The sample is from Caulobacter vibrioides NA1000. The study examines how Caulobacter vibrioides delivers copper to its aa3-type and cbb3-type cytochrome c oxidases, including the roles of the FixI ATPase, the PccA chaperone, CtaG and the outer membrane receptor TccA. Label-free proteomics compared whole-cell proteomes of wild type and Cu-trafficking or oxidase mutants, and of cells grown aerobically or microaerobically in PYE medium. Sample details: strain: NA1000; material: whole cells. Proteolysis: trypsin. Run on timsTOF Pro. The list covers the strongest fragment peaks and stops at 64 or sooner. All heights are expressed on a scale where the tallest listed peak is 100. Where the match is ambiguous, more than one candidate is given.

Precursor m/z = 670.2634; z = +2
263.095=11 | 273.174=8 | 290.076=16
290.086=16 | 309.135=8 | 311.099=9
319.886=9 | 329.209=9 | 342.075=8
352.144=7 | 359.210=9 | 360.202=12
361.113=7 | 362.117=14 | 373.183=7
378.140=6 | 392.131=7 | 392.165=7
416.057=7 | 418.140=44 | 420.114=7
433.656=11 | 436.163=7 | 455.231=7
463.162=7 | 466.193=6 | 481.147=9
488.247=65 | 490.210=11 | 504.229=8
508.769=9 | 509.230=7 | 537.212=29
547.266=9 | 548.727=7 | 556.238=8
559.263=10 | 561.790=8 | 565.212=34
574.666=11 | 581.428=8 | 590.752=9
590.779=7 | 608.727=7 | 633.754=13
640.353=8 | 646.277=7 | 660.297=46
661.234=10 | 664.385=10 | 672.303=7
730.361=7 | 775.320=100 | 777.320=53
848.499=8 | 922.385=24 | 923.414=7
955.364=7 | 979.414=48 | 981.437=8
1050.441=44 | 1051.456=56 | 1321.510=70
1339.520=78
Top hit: C[Carbamidomethyl]EAGFN[Deamidated]GDESPR [0.99]
Calculated monoisotopic mass: 1338.5146 Da
Share of listed intensity explained: 49%
Bonds covered: 7 of 11
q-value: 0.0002
Source protein: Penicillin-binding protein 1A (pbpY, A0A0H3C958)
Position in protein: 604-615
Measured neutral mass: 1338.512 Da
Order taken from the database: C1-E2, G7-D8, S10-R12
Explained peaks:
290.076 b2
359.210 y3
361.113 b3
418.140 b4
488.247 y4
490.210 y9++
537.212 a5
565.212 b5
660.297 y6
775.320 y7
922.385 y8
979.414 y9
1050.441 y10
1339.520 prec